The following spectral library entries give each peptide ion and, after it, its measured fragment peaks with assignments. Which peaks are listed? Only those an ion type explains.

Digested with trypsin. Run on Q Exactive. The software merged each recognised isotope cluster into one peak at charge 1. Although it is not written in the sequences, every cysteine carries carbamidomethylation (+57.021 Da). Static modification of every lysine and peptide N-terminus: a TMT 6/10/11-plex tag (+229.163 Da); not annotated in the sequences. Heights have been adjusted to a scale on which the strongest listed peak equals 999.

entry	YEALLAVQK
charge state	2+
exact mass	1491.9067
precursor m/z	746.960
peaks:
1492.911 ... 147 (precursor)
1100.686 ... 20 (y8)
989.586 ... 49 (b7)
971.646 ... 41 (y7)
900.608 ... 33 (y6)
890.518 ... 170 (b6)
819.481 ... 182 (b5)
787.524 ... 91 (y5)
706.397 ... 279 (b4)
678.402 ... 34 (a4)
674.440 ... 119 (y4)
603.403 ... 103 (y3)
593.313 ... 249 (b3)
565.319 ... 48 (a3)
522.276 ... 210 (b2)
504.334 ... 144 (y2)
494.281 ... 51 (a2)
487.307 ... 27 (y2-NH3)
393.233 ... 92 (b1)
376.276 ... 316 (y1)
365.238 ... 78 (a1)
230.170 ... 999 (whole tag)
136.076 ... 74 (imm(Y))
Confidence: 99%